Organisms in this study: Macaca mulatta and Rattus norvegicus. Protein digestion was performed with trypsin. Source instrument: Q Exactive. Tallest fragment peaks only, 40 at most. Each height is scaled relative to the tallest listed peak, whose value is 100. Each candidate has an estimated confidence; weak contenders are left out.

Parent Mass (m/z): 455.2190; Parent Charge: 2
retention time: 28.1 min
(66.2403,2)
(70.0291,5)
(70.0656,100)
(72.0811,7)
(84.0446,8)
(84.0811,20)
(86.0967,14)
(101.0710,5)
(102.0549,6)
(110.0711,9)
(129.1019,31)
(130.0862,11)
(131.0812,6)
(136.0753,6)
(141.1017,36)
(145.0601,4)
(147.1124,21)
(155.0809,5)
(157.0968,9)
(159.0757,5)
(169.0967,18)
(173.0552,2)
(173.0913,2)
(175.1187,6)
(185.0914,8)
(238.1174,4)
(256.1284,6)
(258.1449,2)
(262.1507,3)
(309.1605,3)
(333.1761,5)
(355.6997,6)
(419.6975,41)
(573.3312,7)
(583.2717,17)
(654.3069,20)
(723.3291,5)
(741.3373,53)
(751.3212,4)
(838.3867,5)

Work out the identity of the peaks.
y1	147.1124
y3	333.1761
y5	583.2717
y6	654.3069
y7	741.3373
y8	838.3867
y8++	419.6975
b2	169.0967
b3	256.1284
y1-H2O	129.1019
y1-NH3	130.0862
y2-H2O	258.1449
y7-H2O	723.3291
b3-H2O	238.1174
a2	141.1017
int. SA-CO	131.0812
int. SG	145.0601
int. PS-CO	157.0968
int. SA	159.0757
int. PS	185.0914
P immonium	70.0656
E-H2O immonium	84.0446
K-NH3 immonium	84.0811
E immonium	102.0549
Y immonium	136.0753

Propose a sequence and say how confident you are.
APSAYSGEK
Confidence: 99%

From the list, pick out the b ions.
b2 and b3.